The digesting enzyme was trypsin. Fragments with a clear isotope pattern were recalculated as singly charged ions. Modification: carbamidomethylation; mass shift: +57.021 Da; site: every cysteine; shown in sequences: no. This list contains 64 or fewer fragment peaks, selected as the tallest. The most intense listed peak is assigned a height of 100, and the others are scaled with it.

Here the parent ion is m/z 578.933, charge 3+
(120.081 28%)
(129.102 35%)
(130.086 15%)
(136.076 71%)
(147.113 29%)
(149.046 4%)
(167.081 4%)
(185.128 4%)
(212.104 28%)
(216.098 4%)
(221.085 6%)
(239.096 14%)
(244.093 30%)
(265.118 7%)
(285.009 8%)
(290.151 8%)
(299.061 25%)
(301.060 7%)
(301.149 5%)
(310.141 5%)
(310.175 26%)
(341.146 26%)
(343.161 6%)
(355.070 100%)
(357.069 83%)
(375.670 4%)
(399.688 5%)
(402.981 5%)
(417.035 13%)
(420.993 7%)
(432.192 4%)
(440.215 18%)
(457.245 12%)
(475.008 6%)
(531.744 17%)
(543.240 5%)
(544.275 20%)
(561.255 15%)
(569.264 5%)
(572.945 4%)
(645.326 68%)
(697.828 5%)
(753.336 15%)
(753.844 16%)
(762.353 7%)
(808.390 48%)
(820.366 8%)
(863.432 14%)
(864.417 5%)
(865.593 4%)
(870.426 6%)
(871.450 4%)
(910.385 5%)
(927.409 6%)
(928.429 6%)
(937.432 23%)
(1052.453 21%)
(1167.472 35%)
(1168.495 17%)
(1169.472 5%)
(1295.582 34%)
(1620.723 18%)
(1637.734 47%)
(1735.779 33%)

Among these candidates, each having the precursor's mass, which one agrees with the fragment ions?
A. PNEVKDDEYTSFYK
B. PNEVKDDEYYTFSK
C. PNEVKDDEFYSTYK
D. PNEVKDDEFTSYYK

Option A, PNEVKDDEYTSFYK.

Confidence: 99%
Annotated peaks: 136.076 (imm(Y)) | 645.326 (y(5)) | 808.390 (y(6)) | 1637.734 (y(13)) | 129.102 (y(1)-18) | 1295.582 (y(10)) | 244.093 (int(NE)) | 147.113 (y(1)) | 120.081 (imm(F)) | 212.104 (b(2)) | 310.175 (y(2)) | 341.146 (b(3)) | 937.432 (y(7)) | 1052.453 (y(8)) | 544.275 (y(4)) | 1620.723 (y(13)-17) | 440.215 (b(4)) | 753.844 (y(12)-17(2+)) | 130.086 (y(1)-17) | 457.245 (y(3)) | 265.118 (int(YT)) | 762.353 (y(12)(2+)) | 343.161 (int(NEV)) | 927.409 (b(8)) | 697.828 (y(11)(2+)) | 910.385 (b(8)-17) | 399.688 (b(7)(2+)) | 216.098 (int(NE-28))